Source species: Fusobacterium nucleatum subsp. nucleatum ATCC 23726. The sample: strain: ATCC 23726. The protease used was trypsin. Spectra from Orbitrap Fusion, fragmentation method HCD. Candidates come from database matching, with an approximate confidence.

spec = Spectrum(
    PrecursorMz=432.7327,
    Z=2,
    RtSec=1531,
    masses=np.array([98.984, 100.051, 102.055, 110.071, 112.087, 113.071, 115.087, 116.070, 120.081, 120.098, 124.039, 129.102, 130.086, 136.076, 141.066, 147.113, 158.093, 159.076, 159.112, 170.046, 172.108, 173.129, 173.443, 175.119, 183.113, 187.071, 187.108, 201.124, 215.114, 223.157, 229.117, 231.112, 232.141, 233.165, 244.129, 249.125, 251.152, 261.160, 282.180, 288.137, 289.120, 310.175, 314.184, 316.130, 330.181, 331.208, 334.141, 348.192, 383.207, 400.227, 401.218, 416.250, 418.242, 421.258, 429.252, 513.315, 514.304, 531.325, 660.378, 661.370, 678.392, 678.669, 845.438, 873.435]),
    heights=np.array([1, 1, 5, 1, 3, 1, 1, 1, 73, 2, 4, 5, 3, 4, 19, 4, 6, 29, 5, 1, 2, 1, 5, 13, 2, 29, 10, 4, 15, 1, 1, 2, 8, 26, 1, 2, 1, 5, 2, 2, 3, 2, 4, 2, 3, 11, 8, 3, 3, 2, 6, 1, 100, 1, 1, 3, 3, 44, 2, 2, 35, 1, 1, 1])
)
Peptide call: GEFISVGR, 99%
Molecular formula: C38H61N11O12
Calculated monoisotopic mass: 863.4501 Da
Share of listed intensity explained: 85%
Backbone bonds with an ion: 6 of 7
Measured neutral mass: 863.451 Da
Peak labels: 102.055 = imm(E); 112.087 = imm(R-NH3); 120.081 = imm(F); 158.093 = y1-NH3; 159.076 = a2; 159.112 = internal SV-CO; 173.129 = internal IS-CO; 175.119 = y1; 183.113 = internal IS-H2O; 187.071 = b2; 187.108 = internal SV; 201.124 = internal IS; 215.114 = y2-NH3; 232.141 = y2; 233.165 = internal FI-CO; 244.129 = internal SVG; 261.160 = internal FI; 314.184 = y3-NH3; 316.130 = b3-H2O; 330.181 = internal FIS-H2O; 331.208 = y3; 334.141 = b3; 348.192 = internal FIS; 400.227 = y4-H2O; 401.218 = y4-NH3; 418.242 = y4; 513.315 = y5-H2O; 531.325 = y5; 660.378 = y6-H2O; 661.370 = y6-NH3; 678.392 = y6